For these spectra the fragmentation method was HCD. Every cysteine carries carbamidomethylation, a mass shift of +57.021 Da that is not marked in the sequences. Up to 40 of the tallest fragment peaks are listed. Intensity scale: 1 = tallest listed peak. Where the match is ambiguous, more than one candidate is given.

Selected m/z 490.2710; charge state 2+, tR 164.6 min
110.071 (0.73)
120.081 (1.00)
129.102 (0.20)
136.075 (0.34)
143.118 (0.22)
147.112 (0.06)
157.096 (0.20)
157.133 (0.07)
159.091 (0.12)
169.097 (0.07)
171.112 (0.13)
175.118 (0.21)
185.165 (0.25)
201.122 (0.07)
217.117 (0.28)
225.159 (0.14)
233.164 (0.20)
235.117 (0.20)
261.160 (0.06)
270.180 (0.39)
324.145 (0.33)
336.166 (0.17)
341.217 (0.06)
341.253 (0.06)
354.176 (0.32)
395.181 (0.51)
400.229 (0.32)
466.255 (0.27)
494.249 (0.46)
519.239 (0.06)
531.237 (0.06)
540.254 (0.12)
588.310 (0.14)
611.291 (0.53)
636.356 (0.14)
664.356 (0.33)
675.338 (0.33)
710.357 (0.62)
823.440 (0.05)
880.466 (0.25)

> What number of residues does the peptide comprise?
Residue count: 9.

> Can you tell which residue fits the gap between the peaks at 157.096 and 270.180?
That is a gap of 113.084, so it matches leucine or isoleucine (L/I) (residue mass 113.084).

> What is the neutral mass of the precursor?
Applying (m/z − 1.00728) × 2 yields 978.527 Da.

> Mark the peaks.
217.117  y(2) +PT
354.176  y(3) +H
540.254  y(4) +W
611.291  y(5) +A
710.357  y(6) +V
823.440  y(7) +I
880.466  y(8) +G
157.096  b(2) +VG
270.180  b(3) +I
336.166  y(3)-H2O
129.102  a(2)
341.217  internal-GIVA
395.181  internal-AWH
494.249  internal-VAWH
110.071  H immonium
159.091  W immonium

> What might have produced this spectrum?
{"VGIVAWHPT": 0.99}
Probably mixed in: FLEEYLSSTPQR (3+, m/z 490.58): y(1) 175.118, b(2) 261.160, y(3) 400.229, b(4) 519.239, y(5) 588.310, y(6) 675.338